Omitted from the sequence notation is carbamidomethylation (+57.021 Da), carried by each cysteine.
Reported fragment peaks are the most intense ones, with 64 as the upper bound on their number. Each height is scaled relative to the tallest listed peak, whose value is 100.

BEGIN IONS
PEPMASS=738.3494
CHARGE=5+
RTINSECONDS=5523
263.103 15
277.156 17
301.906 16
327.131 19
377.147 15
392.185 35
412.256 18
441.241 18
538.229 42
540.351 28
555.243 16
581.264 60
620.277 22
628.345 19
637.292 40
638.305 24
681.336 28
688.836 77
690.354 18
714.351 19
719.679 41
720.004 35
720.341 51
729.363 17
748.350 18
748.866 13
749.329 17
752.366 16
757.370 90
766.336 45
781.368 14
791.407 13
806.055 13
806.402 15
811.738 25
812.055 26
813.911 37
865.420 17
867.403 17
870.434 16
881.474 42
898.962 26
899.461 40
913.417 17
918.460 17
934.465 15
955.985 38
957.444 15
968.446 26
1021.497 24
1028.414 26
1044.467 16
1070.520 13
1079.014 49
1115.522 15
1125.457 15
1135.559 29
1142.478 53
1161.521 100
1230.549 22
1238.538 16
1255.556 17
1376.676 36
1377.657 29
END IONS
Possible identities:
  PNPNDVEFDNLYLDMNGIIHPCTHPEDKPAPK (prob. 99%)
Modified residues: only the fixed ones
Formula: C162H243N43O52S2
Calculated mass: 3686.7134 Da
Precursor error: -0.7 ppm
Protein match: 5'-3' exoribonuclease 2 (XRN2, Q9H0D6)
Location: 41-72
Peak annotations: 412.256 -> y4; 540.351 -> y5; 881.474 -> y8; 441.241 -> y8(2+); 1376.676 -> y12; 688.836 -> y12(2+); 757.370 -> y13(2+); 813.911 -> y14(2+); 898.962 -> y16(2+); 955.985 -> y17(2+); 1021.497 -> y18(2+); 681.336 -> y18(3+); 1079.014 -> y19(2+); 719.679 -> y19(3+); 1135.559 -> y20(2+); 811.738 -> y21(3+); 538.229 -> b5; 637.292 -> b6; 766.336 -> b7; 913.417 -> b8; 1142.478 -> b10; 1255.556 -> b11; 748.350 -> y13-18(2+); 620.277 -> b6-17; 1125.457 -> b10-17; 1238.538 -> b11-17; 263.103 -> internal FD; 277.156 -> internal LY; 327.131 -> internal PND; 377.147 -> internal FDN; 392.185 -> internal YLD; 555.243 -> internal PNDVE; 899.461 -> y16(2+) 13C

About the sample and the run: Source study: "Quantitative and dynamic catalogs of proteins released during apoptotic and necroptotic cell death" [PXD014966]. The sample was prepared from Homo sapiens. Sample conditions: time: 7 h; method: label-free. Enzyme used for proteolysis: trypsin. Fragmentation type: HCD.